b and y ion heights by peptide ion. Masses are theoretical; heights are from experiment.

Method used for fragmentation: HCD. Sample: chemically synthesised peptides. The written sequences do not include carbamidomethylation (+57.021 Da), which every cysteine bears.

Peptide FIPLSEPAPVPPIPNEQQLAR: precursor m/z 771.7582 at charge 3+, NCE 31
175.119 = 7 y1
246.156 = 2 y2
261.160 = 9 b2
358.213 = 2 b3
359.240 = 1 y3
429.725 = 1 y7^2
478.251 = 29 y8^2
487.299 = 4 y4
534.793 = 1 y9^2
583.320 = 2 y10^2
615.357 = 4 y5
631.846 = 100 y11^2
687.371 = 2 b6
729.907 = 1 y13^2
744.400 = 4 y6
784.424 = 1 b7
813.952 = 1 y15^2
855.461 = 3 b8
858.443 = 6 y7
878.473 = 1 y16^2
921.989 = 1 y17^2
952.514 = 1 b9
955.496 = 52 y8
978.531 = 1 y18^2
1027.057 = 1 y19^2
1051.582 = 8 b10
1068.580 = 3 y9
1148.635 = 1 b11
1165.632 = 13 y10
1245.688 = 1 b12
1262.685 = 15 y11
1358.772 = 1 b13
1458.806 = 2 y13
1626.896 = 1 y15

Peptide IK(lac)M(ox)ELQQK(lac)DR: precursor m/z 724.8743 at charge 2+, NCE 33
175.119 = 37 y1
290.146 = 16 y2
314.207 = 71 b2
461.243 = 16 b3
490.262 = 24 y3
590.285 = 20 b4
618.321 = 39 y4
668.332 = 26 y9^2
703.370 = 5 b5
746.379 = 55 y5
859.463 = 49 y6
988.506 = 100 y7
1135.541 = 93 y8
1274.630 = 3 b9
1335.657 = 6 y9

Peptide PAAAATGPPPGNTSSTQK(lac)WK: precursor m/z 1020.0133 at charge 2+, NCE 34
169.097 = 70 b2
240.134 = 100 b3
311.171 = 98 b4
333.192 = 29 y2
382.208 = 32 b5
533.308 = 48 y3
701.852 = 27 y12^2
1402.696 = 47 y12
1499.749 = 39 y13

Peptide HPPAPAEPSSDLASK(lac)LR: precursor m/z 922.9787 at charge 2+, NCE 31
175.119 = 89 y1
235.119 = 70 b2
288.203 = 10 y2
403.209 = 21 b4
488.319 = 2 y3
524.785 = 2 y9^2
543.746 = 1 b11^2
571.299 = 3 b6
573.312 = 3 y10^2
575.351 = 1 y4
646.388 = 2 y5
673.352 = 4 y12^2
700.341 = 7 b7
721.878 = 8 y13^2
757.396 = 8 y14^2
759.472 = 24 y6
779.381 = 3 b15^2
797.394 = 4 b8
805.923 = 3 y15^2
854.449 = 100 y16^2
874.499 = 2 y7
884.426 = 4 b9
961.531 = 1 y8
971.458 = 2 b10
1086.485 = 4 b11
1145.616 = 18 y10
1270.606 = 1 b13
1274.659 = 1 y11
1345.696 = 1 y12
1442.749 = 14 y13
1513.786 = 11 y14
1610.838 = 10 y15
1707.891 = 2 y16

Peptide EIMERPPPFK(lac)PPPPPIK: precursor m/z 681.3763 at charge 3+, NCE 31
147.113 = 59 y1
243.134 = 37 b2
260.197 = 55 y2
357.250 = 9 y3
373.234 = 51 y7^2
378.689 = 4 b6^2
427.215 = 62 b7^2
454.302 = 29 y4
549.276 = 7 b9^2
551.355 = 85 y5
643.879 = 2 y11^2
648.408 = 98 y6
649.334 = 48 b10^2
659.318 = 37 b5
692.405 = 13 y12^2
745.461 = 100 y7
834.977 = 16 y14^2
900.497 = 9 y15^2
945.577 = 1 y8
948.508 = 4 b16^2
950.476 = 2 b8
1097.545 = 49 b9
1189.698 = 7 y10
1297.661 = 5 b10

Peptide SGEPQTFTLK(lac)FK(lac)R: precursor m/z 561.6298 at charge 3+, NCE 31
145.061 = 37 b2
175.119 = 79 y1
261.655 = 9 y3^2
274.103 = 21 b3
361.713 = 5 y4^2
375.235 = 35 y2
468.779 = 3 y6^2
499.215 = 1 b5
522.303 = 100 y3
542.313 = 13 y7^2
581.293 = 5 b10^2
600.262 = 17 b6
722.420 = 66 y4
747.331 = 16 b7
798.425 = 12 y12^2
835.504 = 30 y5
848.378 = 2 b8
936.551 = 27 y6
961.463 = 4 b9
1083.620 = 15 y7
1184.667 = 9 y8
1312.726 = 1 y9

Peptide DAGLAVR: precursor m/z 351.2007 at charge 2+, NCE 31
175.119 = 21 y1
187.071 = 36 b2
229.658 = 3 y4^2
244.093 = 26 b3
274.187 = 11 y2
293.687 = 1 y6^2
345.224 = 59 y3
357.177 = 2 b4
428.214 = 1 b5
458.309 = 19 y4
515.330 = 100 y5
527.282 = 1 b6
586.367 = 2 y6

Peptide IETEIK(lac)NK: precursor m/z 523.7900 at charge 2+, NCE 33
147.113 = 5 y1
243.134 = 45 b2
261.156 = 24 y2
287.682 = 1 y4^2
344.182 = 8 b3
393.716 = 2 b6^2
402.727 = 2 y6^2
461.272 = 44 y3
467.248 = 1 y7^2
473.224 = 4 b4
574.356 = 34 y4
586.308 = 1 b5
703.398 = 18 y5
786.424 = 3 b6
804.446 = 100 y6
900.467 = 1 b7
933.489 = 40 y7

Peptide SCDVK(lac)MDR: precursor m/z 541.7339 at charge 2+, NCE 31
175.119 = 50 y1
290.146 = 15 y2
311.155 = 3 y4^2
360.689 = 2 y5^2
363.097 = 1 b3
418.203 = 2 y6^2
421.186 = 40 y3
621.302 = 62 y4
720.371 = 50 y5
835.398 = 100 y6

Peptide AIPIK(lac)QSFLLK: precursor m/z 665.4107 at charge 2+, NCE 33
147.113 = 27 y1
185.128 = 10 b2
260.197 = 15 y2
282.181 = 4 b3
373.281 = 4 y3
468.282 = 4 y7^2
520.349 = 4 y4
524.824 = 6 y8^2
573.350 = 100 y9^2
607.381 = 12 y5
735.440 = 19 y6
935.556 = 61 y7
1048.640 = 17 y8
1145.693 = 42 y9

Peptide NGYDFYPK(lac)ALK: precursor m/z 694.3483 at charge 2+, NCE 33
147.113 = 34 y1
172.072 = 30 b2
260.197 = 27 y2
331.234 = 14 y3
335.135 = 23 b3
450.162 = 8 b4
527.284 = 2 y8^2
531.350 = 6 y4
628.403 = 100 y5
791.466 = 39 y6
938.535 = 24 y7
1053.562 = 48 y8
1216.625 = 6 y9
1273.646 = 4 y10

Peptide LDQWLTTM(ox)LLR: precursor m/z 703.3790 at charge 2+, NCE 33
175.119 = 58 y1
229.118 = 33 b2
288.203 = 12 y2
357.177 = 74 b3
401.287 = 11 y3
543.256 = 19 b4
548.323 = 21 y4
649.370 = 24 y5
656.340 = 7 b5
750.418 = 100 y6
863.502 = 87 y7
1049.581 = 47 y8

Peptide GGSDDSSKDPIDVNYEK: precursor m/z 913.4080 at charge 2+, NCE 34
147.113 = 40 y1
276.155 = 29 y2
432.136 = 17 b5
439.219 = 38 y3
553.262 = 29 y4
587.747 = 19 b12^2
652.330 = 33 y5
767.357 = 15 y6
849.322 = 55 b9
977.494 = 100 y8
1059.459 = 19 b11
1092.521 = 24 y9
1174.486 = 18 b12

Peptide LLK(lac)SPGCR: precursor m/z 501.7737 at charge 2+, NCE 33
175.119 = 93 y1
227.175 = 96 b2
427.292 = 100 b3
514.324 = 13 b4